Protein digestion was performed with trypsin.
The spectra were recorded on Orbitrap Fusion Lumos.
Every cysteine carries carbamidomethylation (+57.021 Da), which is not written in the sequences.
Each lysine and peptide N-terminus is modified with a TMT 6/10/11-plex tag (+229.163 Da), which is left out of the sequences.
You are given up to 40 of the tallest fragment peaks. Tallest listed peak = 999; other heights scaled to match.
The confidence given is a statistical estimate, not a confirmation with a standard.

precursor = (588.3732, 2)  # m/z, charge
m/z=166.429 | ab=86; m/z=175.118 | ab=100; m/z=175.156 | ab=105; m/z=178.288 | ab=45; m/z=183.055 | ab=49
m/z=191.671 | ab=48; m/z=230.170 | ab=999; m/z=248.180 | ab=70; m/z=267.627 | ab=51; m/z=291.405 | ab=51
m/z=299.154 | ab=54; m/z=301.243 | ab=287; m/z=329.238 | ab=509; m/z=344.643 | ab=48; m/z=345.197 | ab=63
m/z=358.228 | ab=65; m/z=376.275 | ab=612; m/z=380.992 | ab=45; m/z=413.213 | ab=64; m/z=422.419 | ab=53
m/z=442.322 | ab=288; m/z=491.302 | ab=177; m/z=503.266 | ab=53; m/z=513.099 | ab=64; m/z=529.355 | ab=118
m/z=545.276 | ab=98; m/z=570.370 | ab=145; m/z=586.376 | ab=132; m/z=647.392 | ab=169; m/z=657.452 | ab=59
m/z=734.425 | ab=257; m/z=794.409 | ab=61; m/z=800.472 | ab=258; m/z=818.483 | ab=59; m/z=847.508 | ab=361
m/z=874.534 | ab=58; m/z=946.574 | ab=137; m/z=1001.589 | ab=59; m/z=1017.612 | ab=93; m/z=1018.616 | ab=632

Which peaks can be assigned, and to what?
[(376.28, "y1 +K"), (491.30, "y2 +D"), (647.39, "y4 +GV"), (734.43, "y5 +S"), (847.51, "y6 +L"), (329.24, "b1 +V"), (442.32, "b2 +L"), (529.36, "b3 +S"), (586.38, "b4 +G"), (800.47, "b6 +VD"), (301.24, "a1"), (230.17, "whole tag")]

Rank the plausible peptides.
1. VLSGVDK - 99%

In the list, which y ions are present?
y1, y2, y4, y5 and y6.

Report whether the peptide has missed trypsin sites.
None present.

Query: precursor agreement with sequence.
The m/z should be 588.3736 in theory, so the error is -0.7 ppm.

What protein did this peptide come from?
Elongation factor-like GTPase 1 (Efl1, Q8C0D5), residues 2 to 8.